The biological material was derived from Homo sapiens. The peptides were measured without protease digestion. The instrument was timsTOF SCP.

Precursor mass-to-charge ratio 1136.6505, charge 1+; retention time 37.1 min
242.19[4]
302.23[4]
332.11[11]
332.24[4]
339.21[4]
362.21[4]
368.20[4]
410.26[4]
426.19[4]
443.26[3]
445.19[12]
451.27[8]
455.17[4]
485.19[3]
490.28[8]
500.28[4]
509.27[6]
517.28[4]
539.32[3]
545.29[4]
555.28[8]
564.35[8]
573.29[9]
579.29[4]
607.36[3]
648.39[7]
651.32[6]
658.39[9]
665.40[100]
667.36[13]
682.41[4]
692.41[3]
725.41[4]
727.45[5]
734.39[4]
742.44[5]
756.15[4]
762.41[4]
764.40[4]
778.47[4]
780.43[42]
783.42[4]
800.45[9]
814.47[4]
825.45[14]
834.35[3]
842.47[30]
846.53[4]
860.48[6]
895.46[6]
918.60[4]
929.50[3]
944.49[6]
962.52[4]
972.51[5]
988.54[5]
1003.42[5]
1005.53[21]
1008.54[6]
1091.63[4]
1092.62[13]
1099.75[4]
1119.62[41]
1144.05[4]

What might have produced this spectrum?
{"KIDDTIRYL": 0.99}

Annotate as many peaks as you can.
mz,ion
242.19,b2
332.11,internal DDT
445.19,internal IDDT
451.27,y3
545.29,a5
555.28,b5-H2O
564.35,y4
573.29,b5
648.39,y5-NH3
665.40,y5
762.41,y6-H2O
780.43,y6
814.47,a7
825.45,b7-NH3
842.47,b7
895.46,y7
988.54,b8-NH3
1005.53,b8
1008.54,y8
1119.62,precursor-NH3

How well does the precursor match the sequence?
The expected m/z is 1136.6310, making the error +17.2 ppm.

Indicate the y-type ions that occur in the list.
y3, y4, y5, y6, y7 and y8.

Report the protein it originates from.
WD repeat-containing protein 82 (WDR82, Q6UXN9), residues 84 to 92.